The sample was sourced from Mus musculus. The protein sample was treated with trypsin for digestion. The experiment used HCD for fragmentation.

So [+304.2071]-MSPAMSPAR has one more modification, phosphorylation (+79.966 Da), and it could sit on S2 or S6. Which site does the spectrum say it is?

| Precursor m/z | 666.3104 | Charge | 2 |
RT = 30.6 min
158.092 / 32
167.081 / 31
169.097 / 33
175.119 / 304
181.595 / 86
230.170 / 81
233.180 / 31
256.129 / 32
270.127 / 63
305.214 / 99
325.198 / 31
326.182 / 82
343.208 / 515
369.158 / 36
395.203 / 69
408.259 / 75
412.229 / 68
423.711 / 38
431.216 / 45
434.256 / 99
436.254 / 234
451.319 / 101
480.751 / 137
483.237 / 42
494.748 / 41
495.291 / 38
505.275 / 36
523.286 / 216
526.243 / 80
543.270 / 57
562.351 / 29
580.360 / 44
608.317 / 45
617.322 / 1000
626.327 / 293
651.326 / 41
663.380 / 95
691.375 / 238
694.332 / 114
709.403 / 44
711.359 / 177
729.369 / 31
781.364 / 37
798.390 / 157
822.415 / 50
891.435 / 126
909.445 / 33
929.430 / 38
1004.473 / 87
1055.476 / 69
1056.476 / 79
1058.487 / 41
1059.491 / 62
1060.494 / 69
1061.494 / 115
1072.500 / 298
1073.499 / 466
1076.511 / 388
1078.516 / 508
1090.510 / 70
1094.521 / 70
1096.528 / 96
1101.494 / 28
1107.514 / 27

When tested against b2 at 523.286, b4 at 691.375 and b5 at 822.415, the placement at S6 holds and the placement at S2 does not. It sits on S6: [+304.2071]-MSPAMS[+79.9663]PAR.

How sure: very high
Fragment annotation:
precursor-H3PO4 2+: 617.322
y3: 343.208
y1: 175.119
b4: 691.375
b1: 436.254
b2: 523.286
y7-H3PO4: 711.359
y8-H3PO4: 798.390
b6-H3PO4: 891.435
whole tag: 305.214
a4: 663.380
y3-NH3: 326.182
a1: 408.259
y4-H3PO4: 412.229
y5-H3PO4: 543.270
b5: 822.415
a2: 495.291
b2-H2O: 505.275
internal PA: 169.097
y1-NH3: 158.092
internal SPA: 256.129
y3-H2O: 325.198